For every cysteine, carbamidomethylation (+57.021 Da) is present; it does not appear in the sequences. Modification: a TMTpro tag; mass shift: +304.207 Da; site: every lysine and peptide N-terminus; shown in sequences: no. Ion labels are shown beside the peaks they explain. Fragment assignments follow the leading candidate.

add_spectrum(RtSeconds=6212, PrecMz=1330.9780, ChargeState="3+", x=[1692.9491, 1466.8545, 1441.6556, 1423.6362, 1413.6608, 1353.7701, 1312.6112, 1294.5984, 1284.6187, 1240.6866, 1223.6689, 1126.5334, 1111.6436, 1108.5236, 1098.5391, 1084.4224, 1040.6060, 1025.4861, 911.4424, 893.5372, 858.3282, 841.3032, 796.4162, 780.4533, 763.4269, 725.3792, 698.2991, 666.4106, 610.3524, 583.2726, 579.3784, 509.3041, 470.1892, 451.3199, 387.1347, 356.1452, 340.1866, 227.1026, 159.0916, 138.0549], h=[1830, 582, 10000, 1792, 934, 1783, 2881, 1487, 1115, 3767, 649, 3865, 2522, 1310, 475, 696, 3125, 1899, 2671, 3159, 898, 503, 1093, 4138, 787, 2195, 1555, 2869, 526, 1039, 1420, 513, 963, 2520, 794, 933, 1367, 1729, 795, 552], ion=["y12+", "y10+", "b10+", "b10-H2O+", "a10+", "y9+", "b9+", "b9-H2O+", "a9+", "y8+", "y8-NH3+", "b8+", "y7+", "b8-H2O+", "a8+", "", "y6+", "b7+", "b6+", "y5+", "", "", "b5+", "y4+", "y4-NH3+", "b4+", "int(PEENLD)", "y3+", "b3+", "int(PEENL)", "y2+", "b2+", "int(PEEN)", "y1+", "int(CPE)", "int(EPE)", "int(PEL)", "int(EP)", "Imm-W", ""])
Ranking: {"GFTDADNTWEPEENLDCPELIEAFLNSQK": "confident, 99%"}
Modifications: only the fixed ones; Calculated mass: 3989.9126 Da; Precursor error: -0.1 ppm; Share of listed intensity explained: 96%; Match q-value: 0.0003

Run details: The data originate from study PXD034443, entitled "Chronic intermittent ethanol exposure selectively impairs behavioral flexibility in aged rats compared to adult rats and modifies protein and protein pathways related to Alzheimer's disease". The sample analysed here came from Rattus norvegicus. The sample: material: hippocampus; time: aged (70 weeks old at start); tmt mix: ethanol gavage and water gavage rats; fraction: 18. The enzyme used for digestion was trypsin. For these measurements the instrument was Q Exactive HF.